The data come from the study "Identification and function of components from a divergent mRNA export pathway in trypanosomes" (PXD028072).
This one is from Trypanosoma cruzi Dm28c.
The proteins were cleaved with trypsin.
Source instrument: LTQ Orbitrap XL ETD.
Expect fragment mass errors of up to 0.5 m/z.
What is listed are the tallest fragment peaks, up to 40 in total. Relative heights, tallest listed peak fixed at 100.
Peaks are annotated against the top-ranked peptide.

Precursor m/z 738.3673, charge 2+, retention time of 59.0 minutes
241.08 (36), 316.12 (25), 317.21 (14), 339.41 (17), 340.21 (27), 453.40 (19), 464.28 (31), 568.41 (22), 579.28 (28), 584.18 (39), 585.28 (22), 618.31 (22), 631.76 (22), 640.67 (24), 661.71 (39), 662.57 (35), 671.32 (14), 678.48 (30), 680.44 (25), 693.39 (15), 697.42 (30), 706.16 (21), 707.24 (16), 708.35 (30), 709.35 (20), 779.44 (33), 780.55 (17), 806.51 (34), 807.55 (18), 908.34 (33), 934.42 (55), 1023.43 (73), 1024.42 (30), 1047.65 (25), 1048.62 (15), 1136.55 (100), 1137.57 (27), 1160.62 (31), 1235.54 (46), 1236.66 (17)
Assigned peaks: {"317.21": "y3 +LGK", "464.28": "y4 +M(ox)", "708.35": "y6 +DE", "779.44": "y7 +A", "908.34": "y8 +E", "1023.43": "y9 +D", "1136.55": "y10 +L", "1235.54": "y11 +V", "618.31": "y11++", "241.08": "b2 +(+26)-TL", "340.21": "b3 +V", "453.40": "b4 +L", "568.41": "b5 +D", "697.42": "b6 +E", "780.55": "y7 M+1", "1024.42": "y9 M+1", "1137.57": "y10 M+1", "1236.66": "y11 M+1"}
Top hit: (+26)-TLVLDEADEM(ox)LGK - toss-up
Measured neutral mass: 1474.720 Da